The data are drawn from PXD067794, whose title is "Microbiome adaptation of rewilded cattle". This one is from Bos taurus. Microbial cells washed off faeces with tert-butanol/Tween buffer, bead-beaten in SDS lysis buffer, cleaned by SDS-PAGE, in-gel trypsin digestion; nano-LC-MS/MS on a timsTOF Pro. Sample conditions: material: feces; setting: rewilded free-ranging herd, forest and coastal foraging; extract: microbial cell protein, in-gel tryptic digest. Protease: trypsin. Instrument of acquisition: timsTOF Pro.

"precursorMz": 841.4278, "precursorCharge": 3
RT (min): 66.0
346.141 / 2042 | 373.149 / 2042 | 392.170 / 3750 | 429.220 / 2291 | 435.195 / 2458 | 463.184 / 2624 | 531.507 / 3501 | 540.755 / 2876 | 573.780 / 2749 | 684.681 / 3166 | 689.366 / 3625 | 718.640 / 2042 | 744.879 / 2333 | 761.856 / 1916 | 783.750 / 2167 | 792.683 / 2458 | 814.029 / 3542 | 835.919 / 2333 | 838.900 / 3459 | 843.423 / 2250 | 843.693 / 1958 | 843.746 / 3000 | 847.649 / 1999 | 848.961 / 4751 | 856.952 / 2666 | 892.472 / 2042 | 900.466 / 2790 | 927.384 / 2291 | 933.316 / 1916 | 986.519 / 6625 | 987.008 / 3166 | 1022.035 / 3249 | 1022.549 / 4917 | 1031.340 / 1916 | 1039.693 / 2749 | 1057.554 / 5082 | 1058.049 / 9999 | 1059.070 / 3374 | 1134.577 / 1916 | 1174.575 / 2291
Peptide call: SSAYAAFQYRPPSTW[Oxidation]LTAYVVK
How sure: 30%
Neutral mass: 2521.262 Da
Assigned peaks:
- 1058.049: y18(2+) M+1
- 986.519: y16(2+)
- 1057.554: y18(2+)
- 848.961: y14(2+)
- 689.366: y12(2+)
- 1022.035: y17(2+)